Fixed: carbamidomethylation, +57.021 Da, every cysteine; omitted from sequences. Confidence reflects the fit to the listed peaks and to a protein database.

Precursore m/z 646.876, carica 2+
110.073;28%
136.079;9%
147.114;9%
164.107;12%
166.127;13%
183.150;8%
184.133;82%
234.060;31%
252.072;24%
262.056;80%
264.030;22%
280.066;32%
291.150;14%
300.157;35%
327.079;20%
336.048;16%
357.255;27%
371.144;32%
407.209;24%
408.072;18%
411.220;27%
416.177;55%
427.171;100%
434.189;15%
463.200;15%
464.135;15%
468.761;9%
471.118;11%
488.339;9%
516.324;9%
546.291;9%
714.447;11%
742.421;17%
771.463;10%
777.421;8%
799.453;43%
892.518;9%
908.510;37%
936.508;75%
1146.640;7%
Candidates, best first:
1. RIFVPEGHPLK (confidence 99%)
PTMs: none
Formula: C61H97N17O14
Calculated mass: 1291.7401 Da
Matched intensity: 27%
Backbone bonds with an ion: 5 of 10
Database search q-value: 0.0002
Assignments: H immonium (110.073) | y1 (147.114) | y3 (357.255) | b8^2 (468.761) | a4 (488.339) | b4 (516.324) | b6 (742.421) | y7 (777.421) | b7 (799.453) | a8 (908.510) | b8 (936.508) | b10 (1146.640)

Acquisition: Sample details: organism: Hordeum vulgare; strain: Golden Promise; material: embryo; extract: phosphopeptide enrichment (HAMMOC, titania). Digestion protease: trypsin. The instrument was TripleTOF 5600.